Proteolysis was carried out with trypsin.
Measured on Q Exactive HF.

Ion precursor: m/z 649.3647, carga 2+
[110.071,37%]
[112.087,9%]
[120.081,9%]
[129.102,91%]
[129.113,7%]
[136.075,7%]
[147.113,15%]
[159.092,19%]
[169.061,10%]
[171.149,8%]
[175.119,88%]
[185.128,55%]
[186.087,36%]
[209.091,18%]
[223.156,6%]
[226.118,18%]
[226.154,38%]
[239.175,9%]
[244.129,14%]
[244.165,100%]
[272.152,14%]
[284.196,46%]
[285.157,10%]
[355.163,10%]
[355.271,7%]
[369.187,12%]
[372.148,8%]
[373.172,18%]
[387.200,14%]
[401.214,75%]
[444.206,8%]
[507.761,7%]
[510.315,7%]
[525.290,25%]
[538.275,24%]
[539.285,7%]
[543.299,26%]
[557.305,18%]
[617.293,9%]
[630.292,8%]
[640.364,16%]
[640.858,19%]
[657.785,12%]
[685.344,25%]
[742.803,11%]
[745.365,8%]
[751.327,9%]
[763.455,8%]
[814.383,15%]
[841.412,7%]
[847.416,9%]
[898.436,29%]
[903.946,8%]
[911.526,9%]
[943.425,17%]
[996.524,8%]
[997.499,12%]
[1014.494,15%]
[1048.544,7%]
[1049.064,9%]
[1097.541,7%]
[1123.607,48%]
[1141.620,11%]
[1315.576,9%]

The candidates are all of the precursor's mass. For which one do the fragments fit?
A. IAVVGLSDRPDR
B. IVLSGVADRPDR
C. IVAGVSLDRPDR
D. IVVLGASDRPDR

Best fit: A
Matches (b and y ions) = 10 for A, 5 for B, 7 for C and 6 for D.

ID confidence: 99%
Fragment ions: 175.12 [y1] | 185.13 [b2] | 1123.61 [b11] | 284.20 [b3] | 898.44 [y8-NH3] | 543.30 [y4] | 525.29 [y4-H2O] | 640.86 [p-NH3^2] | 557.31 [y10^2] | 640.36 [p-H2O^2] | 387.20 [y3] | 997.50 [y9-NH3] | 369.19 [y3-H2O] | 911.53 [b9] | 112.09 [R-NH3 immonium] | 745.37 [y6] | 996.52 [y9-H2O] | 841.41 [y7-NH3] | 507.76 [y9^2] | 129.11 [R immonium]
Probable second peptide in the scan: DKEAWGENAEEFHPER, charge 3, m/z 648.62; its peaks: 244.13 [b2] | 373.17 [b3] | 401.21 [y3] | 444.21 [b4] | 538.28 [y4] | 685.34 [y5] | 814.38 [y6] | 943.43 [y7]